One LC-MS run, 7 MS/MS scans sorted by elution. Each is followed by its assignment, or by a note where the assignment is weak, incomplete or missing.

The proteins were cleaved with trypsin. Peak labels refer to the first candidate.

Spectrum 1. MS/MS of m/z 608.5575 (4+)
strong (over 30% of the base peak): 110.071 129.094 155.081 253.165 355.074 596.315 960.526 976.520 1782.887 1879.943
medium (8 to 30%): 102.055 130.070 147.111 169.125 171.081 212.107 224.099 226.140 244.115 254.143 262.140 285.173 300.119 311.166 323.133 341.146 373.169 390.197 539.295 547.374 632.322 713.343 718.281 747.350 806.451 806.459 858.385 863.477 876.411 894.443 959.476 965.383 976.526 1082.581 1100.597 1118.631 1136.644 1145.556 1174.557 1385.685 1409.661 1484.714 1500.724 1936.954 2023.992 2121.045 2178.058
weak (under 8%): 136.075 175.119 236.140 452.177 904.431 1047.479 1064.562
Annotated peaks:
y1 +R 175.119
y5 539.295
y6 +G 596.315
y8 +PI 806.451
y9 +G 863.477
y10 +P(ox) 976.520
y15 1385.685
y16 +D 1500.724
y19 +PGK 1782.887
y20 +P 1879.943
y21 +G 1936.954
y22 +S 2023.992
y23 +P 2121.045
y24 +G 2178.058
b2 +GP 155.081
b4 +VG 311.166
b3-H2O 236.140
immonium H 110.071
Peptide call: GPVGPSGPPGKDGASGHP(ox)GPIGPP(ox)GPR - tentative or GPVGPSGPP(ox)GKDGASGHPGPIGPP(ox)GPR - doubtful
Too few site-determining ions to place the modification firmly.

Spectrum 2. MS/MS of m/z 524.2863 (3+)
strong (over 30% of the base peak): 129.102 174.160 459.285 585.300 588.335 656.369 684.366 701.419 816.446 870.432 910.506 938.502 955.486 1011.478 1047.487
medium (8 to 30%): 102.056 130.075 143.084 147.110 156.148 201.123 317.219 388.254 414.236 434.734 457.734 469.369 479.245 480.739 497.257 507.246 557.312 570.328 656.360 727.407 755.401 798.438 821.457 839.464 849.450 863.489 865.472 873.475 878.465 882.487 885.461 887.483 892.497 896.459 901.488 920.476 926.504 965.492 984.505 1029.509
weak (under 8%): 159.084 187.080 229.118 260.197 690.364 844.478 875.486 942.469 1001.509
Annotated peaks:
y1 +K 147.110
y2 +I 260.197
y3 +G 317.219
y4 +A 388.254
y6 +EA 588.335
y7 +L 701.419
y8 +D 816.446
y9 +A 887.483
b5 585.300
b6 +V 684.366
b7 +A 755.401
b8 +D 870.432
y1-H2O 129.102
y6-H2O 570.328
y8-H2O 798.438
a6 656.369
a7 727.407
internal-EV-CO 201.123
internal-EV 229.118
immonium E 102.056
Peptide call: AIRDEVADLEAAGIK - confident
Chemical formula: C67H115N19O24 | Calculated mass: 1569.8362 Da | Explained intensity: 49% | Bonds covered: 9 of 14 | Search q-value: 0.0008 | Peptide ends: one end was not made by the enzyme | Stretches of unproven order: A1-E5, E10-A11

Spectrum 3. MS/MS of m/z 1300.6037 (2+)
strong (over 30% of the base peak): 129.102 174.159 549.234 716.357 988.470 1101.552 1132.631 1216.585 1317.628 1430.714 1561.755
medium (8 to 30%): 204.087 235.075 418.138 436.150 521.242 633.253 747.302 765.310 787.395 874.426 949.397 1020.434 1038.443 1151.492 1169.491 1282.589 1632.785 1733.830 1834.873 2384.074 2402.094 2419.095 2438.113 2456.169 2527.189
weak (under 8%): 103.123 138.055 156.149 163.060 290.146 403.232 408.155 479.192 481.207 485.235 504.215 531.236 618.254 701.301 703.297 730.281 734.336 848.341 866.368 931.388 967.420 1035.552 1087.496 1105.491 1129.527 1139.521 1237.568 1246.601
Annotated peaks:
y2 +DR 290.146
y3 +I 403.232
y6 +PSE 716.357
y7 +A 787.395
y8 +S 874.426
y9 +N 988.470
y10 +I 1101.552
y11 +D 1216.585
y12 +T 1317.628
y13 +I 1430.714
y14 +M 1561.755
y15 +A 1632.785
y16 +T 1733.830
y17 +T 1834.873
b2 +M(ox)S 235.075
b4 +SN 436.150
b5 +I 549.234
b7 +SE 765.310
b10 +TTA 1038.443
b11 +M 1169.491
b4-H2O 418.138
b5-CH4SO 485.235
b6-H2O 618.254
b7-H2O 747.302
b8-H2O 848.341
b9-H2O 949.397
b10-H2O 1020.434
b11-CH4SO 1105.491
a4 408.155
a5 521.242
Peptide call: M(ox)SSNISETTAMITDINSAPSEIDR at M+1 - confident
Chemical formula: C104H175N29O44S2 | Calculated mass: 2598.1789 Da | Explained intensity: 62% | Bonds covered: 17 of 23 | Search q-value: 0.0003 | Stretches of unproven order: M1-S2, S3-N4, S6-E7, P19-E21, D23-R24

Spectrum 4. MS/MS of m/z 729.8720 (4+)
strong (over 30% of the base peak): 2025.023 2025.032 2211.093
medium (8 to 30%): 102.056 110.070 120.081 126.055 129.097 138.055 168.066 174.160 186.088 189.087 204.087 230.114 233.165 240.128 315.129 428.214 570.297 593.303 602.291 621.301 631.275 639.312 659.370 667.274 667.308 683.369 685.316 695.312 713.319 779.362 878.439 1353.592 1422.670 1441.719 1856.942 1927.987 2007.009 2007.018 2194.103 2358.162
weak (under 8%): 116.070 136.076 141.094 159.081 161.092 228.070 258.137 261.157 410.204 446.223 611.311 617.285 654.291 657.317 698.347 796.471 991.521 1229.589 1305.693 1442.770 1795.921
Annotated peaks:
y5 570.297
y7 +LI 796.471
y11 1305.693
y12 +H 1442.770
y15++ +NAQ 878.439
y16 +T 1856.942
y17 +A 1927.987
y18 +P 2025.032
y20 +GE 2211.093
y21 +F 2358.162
b2 +ST 189.087
b5 +GSI 446.223
y2-NH3++ 116.070
y18-H2O 2007.018
b4-H2O 315.129
b5-H2O 428.214
a2 161.092
immonium E 102.056
immonium H 110.070
immonium F 120.081
Peptide call: STGSILFGEPATNAQHSFFQLIHQGTK - tentative or STGSILFGEPATNAQHSFFQLLHQGTK - tentative
The I/L forms fit the peaks equally well.

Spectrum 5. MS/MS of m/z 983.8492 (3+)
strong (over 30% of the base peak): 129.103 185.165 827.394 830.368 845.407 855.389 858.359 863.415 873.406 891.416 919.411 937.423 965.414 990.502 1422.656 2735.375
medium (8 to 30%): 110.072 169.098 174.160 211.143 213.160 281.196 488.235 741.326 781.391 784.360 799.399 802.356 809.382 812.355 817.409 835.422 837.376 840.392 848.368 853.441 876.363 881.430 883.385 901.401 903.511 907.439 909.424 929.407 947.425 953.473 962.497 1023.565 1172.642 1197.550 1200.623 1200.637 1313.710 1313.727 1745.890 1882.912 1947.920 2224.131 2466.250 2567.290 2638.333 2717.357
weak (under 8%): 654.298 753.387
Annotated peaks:
y5 654.298
y6 +S 741.326
y7 +V 840.392
y8 +L 953.473
y10 +DE 1197.550
y12 +PQ 1422.656
y15 +PLL 1745.890
y16 +H 1882.912
y19 +VEL 2224.131
y21 +NQ 2466.250
y22 +T 2567.290
y23 +A 2638.333
y24 +P 2735.375
b2 +IV 213.160
y1-H2O 129.103
y24-H2O 2717.357
a2 185.165
immonium H 110.072
Peptide call: IVPATNQVELHPLLPQDELVSFCQEK at M+2 - confident
Chemical formula: C132H211N33O41S | Calculated mass: 2946.5161 Da | Explained intensity: 28% | Bonds covered: 13 of 25 | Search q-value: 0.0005 | Stretches of unproven order: I1-V2, N6-Q7, V8-L10, P12-L14, P15-Q16, D17-E18, F22-K26

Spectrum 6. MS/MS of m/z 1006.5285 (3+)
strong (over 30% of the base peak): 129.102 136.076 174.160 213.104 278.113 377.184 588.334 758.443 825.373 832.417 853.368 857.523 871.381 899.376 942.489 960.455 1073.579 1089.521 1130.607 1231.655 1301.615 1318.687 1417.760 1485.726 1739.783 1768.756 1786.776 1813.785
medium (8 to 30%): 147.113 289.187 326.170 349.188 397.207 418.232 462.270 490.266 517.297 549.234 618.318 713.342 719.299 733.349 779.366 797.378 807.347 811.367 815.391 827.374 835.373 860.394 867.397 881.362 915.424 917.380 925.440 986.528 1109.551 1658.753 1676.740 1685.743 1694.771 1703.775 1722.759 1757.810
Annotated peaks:
y1 +K 147.113
y3 +AA 289.187
y4 +E 418.232
y5 +V 517.297
y6 +A 588.334
y8 +GI 758.443
y9 +V 857.523
y11 +SE 1073.579
y12 +G 1130.607
y13 +T 1231.655
y14 +S 1318.687
y15 +V 1417.760
b3 +GGY 278.113
b4 +V 377.184
b5 +L 490.266
b6 +Q 618.318
b7 +D 733.349
b8 +V 832.417
b10 +EQ 1089.521
b12 +PD 1301.615
b14 +IA 1485.726
y1-H2O 129.102
b8-NH3 815.391
a4 349.188
a5 462.270
internal-PDI 326.170
internal-PDIA 397.207
immonium Y 136.076
Peptide call: GGYVLQDVEQPDIAIVSTGSEVGIAVEAAK at M+2 - confident
Chemical formula: C132H215N33O47 | Calculated mass: 3014.5448 Da | Explained intensity: 48% | Bonds covered: 21 of 29 | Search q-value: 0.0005 | Stretches of unproven order: G1-Y3, E9-Q10, P11-D12, I13-A14, S20-E21, G23-I24

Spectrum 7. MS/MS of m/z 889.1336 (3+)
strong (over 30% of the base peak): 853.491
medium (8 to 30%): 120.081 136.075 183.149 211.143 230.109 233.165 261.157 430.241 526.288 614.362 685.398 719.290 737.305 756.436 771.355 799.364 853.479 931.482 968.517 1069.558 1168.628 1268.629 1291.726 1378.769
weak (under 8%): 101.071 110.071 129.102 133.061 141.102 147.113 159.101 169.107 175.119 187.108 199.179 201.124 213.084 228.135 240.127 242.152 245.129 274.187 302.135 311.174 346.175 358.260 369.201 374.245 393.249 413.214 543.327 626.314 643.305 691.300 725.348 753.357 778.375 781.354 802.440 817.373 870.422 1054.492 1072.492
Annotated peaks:
y1 +R 175.119
y4 +PSA 430.241
y5 +I 543.327
y6 +A 614.362
y7 +A 685.398
y8 +A 756.436
y9 +P 853.491
y10 +D 968.517
y11 +T 1069.558
y12 +V 1168.628
y14 +PI 1378.769
b2 +LF 261.157
b3 +L 374.245
b9 1072.492
y4-NH3 413.214
y11-H2O++ 526.288
b9-H2O 1054.492
b11-H2O 1268.629
a2 233.165
internal-PI-CO 183.149
internal-VT 201.124
internal-PI 211.143
internal-PAAA 311.174
immonium F 120.081
immonium Y 136.075
Peptide call: LFLFDYDGTLTPIVTDPAAAIPSAR at M+1 - confident
Chemical formula: C124H190N28O37 | Calculated mass: 2663.3847 Da | Explained intensity: 62% | Bonds covered: 14 of 24 | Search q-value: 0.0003 | Stretches of unproven order: L1-F2, F4-T9, L10-T11, P12-I13, P22-A24